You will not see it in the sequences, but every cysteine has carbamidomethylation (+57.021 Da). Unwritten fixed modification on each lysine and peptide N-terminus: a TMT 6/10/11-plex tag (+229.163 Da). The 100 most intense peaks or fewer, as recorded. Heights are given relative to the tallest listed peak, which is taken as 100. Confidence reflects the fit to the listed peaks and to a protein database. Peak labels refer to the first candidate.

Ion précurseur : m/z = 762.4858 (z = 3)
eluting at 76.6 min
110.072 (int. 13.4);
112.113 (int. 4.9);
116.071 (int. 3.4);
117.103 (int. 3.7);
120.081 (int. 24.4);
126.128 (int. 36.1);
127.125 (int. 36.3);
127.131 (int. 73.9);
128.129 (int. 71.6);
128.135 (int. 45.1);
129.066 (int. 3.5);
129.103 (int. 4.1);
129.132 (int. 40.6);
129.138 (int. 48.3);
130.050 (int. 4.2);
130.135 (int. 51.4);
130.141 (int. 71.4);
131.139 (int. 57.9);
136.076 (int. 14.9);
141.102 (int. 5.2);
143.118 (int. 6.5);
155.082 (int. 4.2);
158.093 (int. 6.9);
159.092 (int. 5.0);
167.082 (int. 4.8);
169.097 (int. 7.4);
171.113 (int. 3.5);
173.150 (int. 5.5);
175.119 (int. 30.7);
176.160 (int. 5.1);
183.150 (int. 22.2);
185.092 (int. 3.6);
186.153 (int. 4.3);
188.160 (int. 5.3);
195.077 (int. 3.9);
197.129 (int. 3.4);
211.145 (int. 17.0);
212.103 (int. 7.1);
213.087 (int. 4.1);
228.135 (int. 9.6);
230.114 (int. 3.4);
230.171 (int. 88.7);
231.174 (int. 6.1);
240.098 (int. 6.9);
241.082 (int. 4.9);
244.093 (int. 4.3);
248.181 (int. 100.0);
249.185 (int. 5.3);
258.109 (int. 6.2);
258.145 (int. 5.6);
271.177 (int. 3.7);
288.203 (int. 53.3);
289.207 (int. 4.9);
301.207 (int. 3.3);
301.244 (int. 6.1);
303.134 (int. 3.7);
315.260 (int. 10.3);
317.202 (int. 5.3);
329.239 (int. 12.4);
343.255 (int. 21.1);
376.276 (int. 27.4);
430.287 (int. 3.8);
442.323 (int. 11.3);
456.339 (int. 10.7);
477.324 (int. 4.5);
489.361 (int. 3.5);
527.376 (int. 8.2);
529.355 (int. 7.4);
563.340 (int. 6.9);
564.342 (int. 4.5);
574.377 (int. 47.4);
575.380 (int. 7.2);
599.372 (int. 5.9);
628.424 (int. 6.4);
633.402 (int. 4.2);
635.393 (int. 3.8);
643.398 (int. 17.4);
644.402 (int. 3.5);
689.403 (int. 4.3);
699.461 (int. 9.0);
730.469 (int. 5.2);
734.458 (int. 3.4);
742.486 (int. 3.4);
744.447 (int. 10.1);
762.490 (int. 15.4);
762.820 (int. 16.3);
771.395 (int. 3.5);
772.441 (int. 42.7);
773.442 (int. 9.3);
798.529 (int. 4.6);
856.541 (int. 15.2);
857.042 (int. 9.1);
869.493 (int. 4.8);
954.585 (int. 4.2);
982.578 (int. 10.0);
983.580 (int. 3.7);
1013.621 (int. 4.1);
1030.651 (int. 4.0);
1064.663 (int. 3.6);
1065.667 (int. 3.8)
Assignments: 376.276 -> y1; 477.324 -> y2; 574.377 -> y3; 689.403 -> y4; 343.255 -> b1; 456.339 -> b2; 527.376 -> b3; 628.424 -> b4; 699.461 -> b5; 798.529 -> b6; 1013.621 -> b8; 742.486 -> b10^2+; 856.541 -> b12^2+; 315.260 -> a1; 762.490 -> prec^3+; 230.171 -> cleaved tag; 126.128 -> reporter ion; 127.125 -> reporter ion; 127.131 -> reporter ion; 128.129 -> reporter ion; 128.135 -> reporter ion; 129.132 -> reporter ion; 129.138 -> reporter ion; 130.135 -> reporter ion; 130.141 -> reporter ion; 131.139 -> reporter ion; 231.174 -> cleaved tag isotope; 575.380 -> y3 isotope; 762.820 -> prec^3+ isotope; 857.042 -> b12^2+ isotope
Match: LLATAVQSLKLDPTK (prob. 0.99)
Calculated monoisotopic mass: 2284.4339 Da | Error: +0.8 ppm | Matched intensity: 57% | Order taken from the database: Q7-S8, L9-K10

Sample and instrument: Sample origin: Synechococcus elongatus PCC 7942 = FACHB-805. Proteomic analysis of a Synechococcus elongatus PCC 7942 strain engineered for inducible sucrose secretion, to see how sucrose export changes the proteome. Samples were TMT-labelled and pooled, so the single run holds several conditions mixed together. Protein pellets digested with trypsin in ammonium bicarbonate/trifluoroethanol after TCEP/iodoacetamide; C18 StageTip cleanup; TMT labelling, pooled, SepPak cleanup; nanoLC C18 125 min gradient; Q Exactive HF-X, top-10 HCD. Sample conditions: strain: PCC 7942. Proteins were digested with trypsin.